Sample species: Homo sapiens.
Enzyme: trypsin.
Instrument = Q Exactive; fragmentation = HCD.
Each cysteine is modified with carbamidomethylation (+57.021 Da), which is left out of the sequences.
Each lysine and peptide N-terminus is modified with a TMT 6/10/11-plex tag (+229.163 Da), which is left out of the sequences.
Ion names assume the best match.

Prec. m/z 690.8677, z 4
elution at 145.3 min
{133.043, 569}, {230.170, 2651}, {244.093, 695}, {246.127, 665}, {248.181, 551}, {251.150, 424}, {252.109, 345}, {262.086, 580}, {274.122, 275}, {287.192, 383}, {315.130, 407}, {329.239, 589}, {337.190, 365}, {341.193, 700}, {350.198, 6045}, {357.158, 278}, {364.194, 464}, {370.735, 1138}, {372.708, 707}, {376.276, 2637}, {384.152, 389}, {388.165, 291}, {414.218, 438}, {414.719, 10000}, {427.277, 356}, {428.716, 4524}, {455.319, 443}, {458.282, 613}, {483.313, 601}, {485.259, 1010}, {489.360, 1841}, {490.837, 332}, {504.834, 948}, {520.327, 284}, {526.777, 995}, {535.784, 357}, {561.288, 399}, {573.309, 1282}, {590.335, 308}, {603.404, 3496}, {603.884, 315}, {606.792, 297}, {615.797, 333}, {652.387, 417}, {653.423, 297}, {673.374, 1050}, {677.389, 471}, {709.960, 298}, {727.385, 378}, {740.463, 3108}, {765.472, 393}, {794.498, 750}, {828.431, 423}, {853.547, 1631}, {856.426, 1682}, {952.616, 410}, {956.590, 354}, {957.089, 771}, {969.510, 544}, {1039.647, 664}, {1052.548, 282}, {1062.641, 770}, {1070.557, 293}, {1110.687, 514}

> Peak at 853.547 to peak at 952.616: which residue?
Delta = 99.069; match: valine (V) (residue mass 99.068).

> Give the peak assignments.
603.404,y3
740.463,y4
230.170,tag ion
376.276,y1
489.360,y2
856.426,b6-CH4SO
853.547,y5
573.309,b3
370.735,y4(2+)
1039.647,y7
458.282,b2
329.239,b1
133.043,C(cam) immonium
969.510,b7-CH4SO
1110.687,y8
677.389,y10(2+)
952.616,y6
315.130,int. NEA
727.385,b5-CH4SO
427.277,y5(2+)
1070.557,b8-CH4SO
388.165,int. CLN
520.327,y7(2+)

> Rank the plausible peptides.
VEDM(ox)AELTCLNEASVLHNLK - strong, 90%

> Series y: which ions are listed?
y1, y2, y3, y4, y5, y6, y7, y8 and y10.

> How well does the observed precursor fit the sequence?
Calculated m/z 690.8633 implies an error of +6.4 ppm.